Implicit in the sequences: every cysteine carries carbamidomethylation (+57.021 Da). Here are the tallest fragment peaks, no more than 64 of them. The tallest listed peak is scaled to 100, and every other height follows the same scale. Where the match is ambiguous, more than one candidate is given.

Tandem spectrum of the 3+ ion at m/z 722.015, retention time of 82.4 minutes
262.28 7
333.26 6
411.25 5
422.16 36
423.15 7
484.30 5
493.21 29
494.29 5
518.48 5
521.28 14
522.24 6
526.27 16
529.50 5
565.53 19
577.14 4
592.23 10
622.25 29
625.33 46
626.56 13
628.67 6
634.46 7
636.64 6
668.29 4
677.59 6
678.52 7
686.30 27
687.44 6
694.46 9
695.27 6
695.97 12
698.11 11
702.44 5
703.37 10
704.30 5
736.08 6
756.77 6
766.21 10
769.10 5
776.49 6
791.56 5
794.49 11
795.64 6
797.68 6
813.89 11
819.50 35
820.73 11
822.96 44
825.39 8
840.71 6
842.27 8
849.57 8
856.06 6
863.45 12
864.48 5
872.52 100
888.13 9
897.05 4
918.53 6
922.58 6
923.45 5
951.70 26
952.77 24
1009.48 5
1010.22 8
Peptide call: HQFAPGTFSGVLQCLVCDK
Reliability: 99%
Modified residues: only the fixed ones
Elemental formula: C95H146N26O28S2
Monoisotopic mass: 2163.0241 Da
Backbone bonds with an ion: 9 of 18
From protein: Rho guanine nucleotide exchange factor 28 (ARHGEF28, Q8N1W1)
Location: 653-671
Order taken from the database: H1-A4, P5-V11
Annotation: 262.28 is y2 | 422.16 is y3 | 423.15 is y3 iso1 | 484.30 is b4 | 521.28 is y4 | 522.24 is y4 iso1 | 565.53 is b11(2+) | 622.25 is b12(2+) | 634.46 is y5 | 686.30 is b13(2+) | 766.21 is b14(2+) | 794.49 is y6 | 795.64 is y6 iso1 | 813.89 is b15-17(2+) or b15-18(2+) | 922.58 is y7 | 923.45 is y7 iso1 | 1009.48 is b18(2+)

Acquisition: The sample material stems from Homo sapiens. The sample: strain: 38HK (HPV38 E6/E7-transformed keratinocytes); material: nuclear protein extract; extract: tandem affinity purification (IgG then calmodulin). Proteolysis: trypsin. Fragmentation by CID; spectra measured on LTQ Orbitrap Elite. Fragments were measured at unit resolution, so match them within 0.5 m/z.